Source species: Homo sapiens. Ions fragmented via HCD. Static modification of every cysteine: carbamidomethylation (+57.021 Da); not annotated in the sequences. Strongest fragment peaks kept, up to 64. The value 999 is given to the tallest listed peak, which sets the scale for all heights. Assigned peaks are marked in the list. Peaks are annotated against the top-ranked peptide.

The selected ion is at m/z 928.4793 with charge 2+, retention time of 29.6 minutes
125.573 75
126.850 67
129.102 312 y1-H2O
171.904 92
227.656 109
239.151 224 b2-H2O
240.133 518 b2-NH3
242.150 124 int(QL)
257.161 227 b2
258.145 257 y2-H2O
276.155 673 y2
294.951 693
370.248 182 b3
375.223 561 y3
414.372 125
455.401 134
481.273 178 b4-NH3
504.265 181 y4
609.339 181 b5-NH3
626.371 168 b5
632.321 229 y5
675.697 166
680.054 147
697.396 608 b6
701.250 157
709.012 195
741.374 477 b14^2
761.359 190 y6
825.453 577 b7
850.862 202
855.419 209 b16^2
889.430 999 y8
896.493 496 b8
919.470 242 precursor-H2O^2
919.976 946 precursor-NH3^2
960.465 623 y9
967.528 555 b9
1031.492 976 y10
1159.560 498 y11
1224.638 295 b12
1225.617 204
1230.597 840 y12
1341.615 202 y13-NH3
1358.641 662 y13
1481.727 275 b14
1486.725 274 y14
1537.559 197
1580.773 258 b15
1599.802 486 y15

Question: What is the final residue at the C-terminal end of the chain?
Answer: It is lysine (K).

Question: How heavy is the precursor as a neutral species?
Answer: With 1.00728 as the proton mass, (m/z − 1.00728) × 2 = 1854.944 Da.

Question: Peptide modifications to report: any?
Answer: No modifications to list.

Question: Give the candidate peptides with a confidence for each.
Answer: KQLQQAQAAGAEQEVEK [high]

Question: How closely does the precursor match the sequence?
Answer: The m/z calculates to 928.4791, so the error is +0.3 ppm.

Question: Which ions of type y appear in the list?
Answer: y2, y3, y4, y5, y6, y8, y9, y10, y11, y12, y13, y14 and y15.